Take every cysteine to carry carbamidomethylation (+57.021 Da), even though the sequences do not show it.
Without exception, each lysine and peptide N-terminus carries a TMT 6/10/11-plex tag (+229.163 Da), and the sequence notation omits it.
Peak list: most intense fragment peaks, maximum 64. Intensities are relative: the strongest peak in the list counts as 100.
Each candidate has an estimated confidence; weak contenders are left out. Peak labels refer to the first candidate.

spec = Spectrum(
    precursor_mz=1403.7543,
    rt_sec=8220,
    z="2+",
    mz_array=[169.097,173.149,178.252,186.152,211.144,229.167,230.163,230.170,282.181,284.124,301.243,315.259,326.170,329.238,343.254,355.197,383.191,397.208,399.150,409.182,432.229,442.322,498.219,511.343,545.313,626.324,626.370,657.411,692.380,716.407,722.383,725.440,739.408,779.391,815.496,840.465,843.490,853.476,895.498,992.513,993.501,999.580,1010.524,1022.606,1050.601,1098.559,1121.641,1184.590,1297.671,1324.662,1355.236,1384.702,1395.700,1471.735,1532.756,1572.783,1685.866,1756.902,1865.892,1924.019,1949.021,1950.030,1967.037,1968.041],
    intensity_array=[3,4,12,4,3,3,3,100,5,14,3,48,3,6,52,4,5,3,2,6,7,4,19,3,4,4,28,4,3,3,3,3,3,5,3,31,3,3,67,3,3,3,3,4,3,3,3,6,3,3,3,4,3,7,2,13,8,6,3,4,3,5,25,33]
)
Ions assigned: int(PA) (169.097); int(PL) (211.144); cleaved tag (230.170); int(PLA) (282.181); int(PAD) (284.124); a1 (315.259); int(DPL) (326.170); b1 (343.254); int(PADV) (383.191); int(DPLA) (397.208); y4-NH3 (409.182); int(PADVD) (498.219); b3 (511.343); y6 (626.324); b4 (626.370); y7-NH3 (722.383); b5 (725.440); y7 (739.408); b6 (840.465); y9 (895.498); y10-H2O (992.513); y10-NH3 (993.501); y10 (1010.524); a8 (1022.606); b8 (1050.601); b9 (1121.641); y12 (1184.590); y13 (1297.671); y14 (1384.702); y15 (1471.735); y16 (1572.783); y17 (1685.866); y18 (1756.902); y20-H2O (1949.021); y20-NH3 (1950.030); y20 (1967.037); y20 13C (1968.041)
Candidate: IPADVDPLAITSSLSSDGVLTVN[Ammonia-loss]GPR
Probability correct: 70%
Observed mass: 2805.494 Da

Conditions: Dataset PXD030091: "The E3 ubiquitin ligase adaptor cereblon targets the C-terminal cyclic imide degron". Organisms in this study: Homo sapiens and Bos taurus. Conditions of this sample: material: eye lens; extract: tryptic peptides, high-pH reversed-phase fraction; fraction: 4. Protease used: trypsin. Which instrument and fragmentation? Orbitrap Fusion Lumos and HCD.